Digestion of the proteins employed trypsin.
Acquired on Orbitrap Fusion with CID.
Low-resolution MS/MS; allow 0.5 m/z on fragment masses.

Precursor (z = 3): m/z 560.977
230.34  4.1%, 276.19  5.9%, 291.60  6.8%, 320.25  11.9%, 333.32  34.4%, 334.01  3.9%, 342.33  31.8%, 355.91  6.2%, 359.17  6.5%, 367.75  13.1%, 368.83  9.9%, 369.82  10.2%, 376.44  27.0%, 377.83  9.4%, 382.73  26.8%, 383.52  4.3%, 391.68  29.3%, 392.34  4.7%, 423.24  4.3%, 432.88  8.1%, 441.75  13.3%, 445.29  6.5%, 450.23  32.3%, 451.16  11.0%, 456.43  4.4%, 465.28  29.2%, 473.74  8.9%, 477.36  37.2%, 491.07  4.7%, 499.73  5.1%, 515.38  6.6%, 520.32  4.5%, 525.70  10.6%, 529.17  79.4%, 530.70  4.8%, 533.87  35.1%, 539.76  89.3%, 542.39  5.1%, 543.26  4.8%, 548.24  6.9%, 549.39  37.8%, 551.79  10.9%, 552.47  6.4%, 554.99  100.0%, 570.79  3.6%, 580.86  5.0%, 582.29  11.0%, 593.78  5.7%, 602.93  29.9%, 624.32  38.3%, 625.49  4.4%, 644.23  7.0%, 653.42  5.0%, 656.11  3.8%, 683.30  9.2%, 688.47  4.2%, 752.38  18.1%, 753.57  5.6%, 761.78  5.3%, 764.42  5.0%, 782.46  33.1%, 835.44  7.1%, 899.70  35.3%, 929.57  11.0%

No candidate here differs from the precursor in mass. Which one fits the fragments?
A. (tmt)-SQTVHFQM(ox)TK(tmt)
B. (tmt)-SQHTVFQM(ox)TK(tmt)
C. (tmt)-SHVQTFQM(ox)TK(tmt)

Which one? B, (tmt)-SQHTVFQM(ox)TK(tmt). Matches among the b and y ions: 15 for A, 19 for B and 14 for C.

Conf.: 99%
Ions assigned:
ion	m/z
b4++	342.33
y1	376.44
b5-H2O++	382.73
b5++	391.68
b2	445.29
y5++	450.23
b6++	465.28
y2	477.36
y6++	499.73
b7++	529.17
precursor-H2O+++	554.99
b3	582.29
b8++	602.93
y3	624.32
y3 isotope	625.49
b9++	653.42
b4 or y9++	683.30
y4	752.38
y4 isotope	753.57
b5-H2O	764.42
b5	782.46
y5	899.70
b6	929.57